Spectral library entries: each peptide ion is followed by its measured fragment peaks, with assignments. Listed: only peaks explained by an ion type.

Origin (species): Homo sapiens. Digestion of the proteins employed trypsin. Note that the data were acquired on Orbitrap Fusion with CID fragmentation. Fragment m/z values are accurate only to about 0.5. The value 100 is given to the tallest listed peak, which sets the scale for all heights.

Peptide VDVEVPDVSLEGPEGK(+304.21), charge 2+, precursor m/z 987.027
> 443.2 = 10 "b4"
> 451.3 = 12 "y1"
> 508.3 = 10 "y2"
> 542.2 = 18 "b5"
> 621.3 = 10 "b6-18"
> 716.4 = 48 "y11(2+) or y4-18"
> 734.5 = 23 "y4"
> 766.2 = 18 "y12(2+)"
> 791.5 = 58 "y5"
> 792.6 = 16 "y5 iso1"
> 853.5 = 20 "b8"
> 920.5 = 28 "y6"
> 921.4 = 14 "y6 iso1"
> 1033.6 = 9 "y7"
> 1120.7 = 45 "y8"
> 1121.8 = 11 "y8 iso1"
> 1182.6 = 31 "b11"
> 1239.7 = 16 "b12"
> 1431.8 = 100 "y11"
> 1432.8 = 24 "y11 iso1"
Posterior probability: 99%

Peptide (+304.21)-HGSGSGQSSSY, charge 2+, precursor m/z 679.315
> 269.2 = 5 "y2"
> 442.4 = 34 "b1"
> 443.3 = 11 "y4"
> 458.4 = 100 "b7(2+)"
> 499.3 = 8 "b2"
> 545.4 = 36 "b9(2+)"
> 586.4 = 11 "b3"
> 589.0 = 43 "b10(2+)"
> 625.4 = 6 "b4-18"
> 643.4 = 14 "b4"
> 670.2 = 71 "precursor-18(2+)"
> 712.4 = 7 "b5-18"
> 730.5 = 8 "b5"
> 772.4 = 7 "y8"
> 787.5 = 14 "b6"
> 788.5 = 5 "b6 iso1"
> 915.6 = 39 "b7"
> 916.5 = 37 "y10"
> 917.4 = 7 "y10 iso1"
> 1002.6 = 8 "b8"
Posterior probability: 99%